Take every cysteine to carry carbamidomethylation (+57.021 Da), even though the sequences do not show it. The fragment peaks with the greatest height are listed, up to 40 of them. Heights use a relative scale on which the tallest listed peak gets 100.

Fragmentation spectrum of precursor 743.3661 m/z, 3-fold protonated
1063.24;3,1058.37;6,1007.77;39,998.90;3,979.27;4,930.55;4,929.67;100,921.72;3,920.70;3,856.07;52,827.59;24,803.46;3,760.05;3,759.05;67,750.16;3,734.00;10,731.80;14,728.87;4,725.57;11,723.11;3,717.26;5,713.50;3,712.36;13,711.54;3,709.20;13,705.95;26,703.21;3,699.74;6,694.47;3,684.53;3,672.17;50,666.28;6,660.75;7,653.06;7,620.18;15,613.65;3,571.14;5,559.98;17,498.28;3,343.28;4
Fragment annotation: 559.98: y10++; 660.75: y12++; 759.05: y14++; 827.59: y15++; 856.07: y16++; 929.67: y17++; 620.18: y17+++; 1007.77: y19++; 672.17: y19+++; 705.95: y20+++; 712.36: b7+; 343.28: a4+; 713.50: b7+ isotope
Assignment: LTGVFGHPVSDRENSMTAGPR
Conf.: 99%
Lower-ranked matches: none
PTMs: none; Molecular formula: C94H150N30O31S; Intensity explained: 75%; Measured neutral mass: 2227.076 Da; Residues whose order the peaks leave open: G3-V4, P8-V9, S10-D11, R12-R21

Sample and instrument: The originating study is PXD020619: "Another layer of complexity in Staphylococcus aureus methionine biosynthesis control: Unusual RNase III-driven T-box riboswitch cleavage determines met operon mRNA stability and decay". Species: Staphylococcus aureus subsp. aureus str. Newman. Digestion protease: trypsin. Fragmentation | CID. Fragment masses are of low resolution, good to about 0.5 m/z.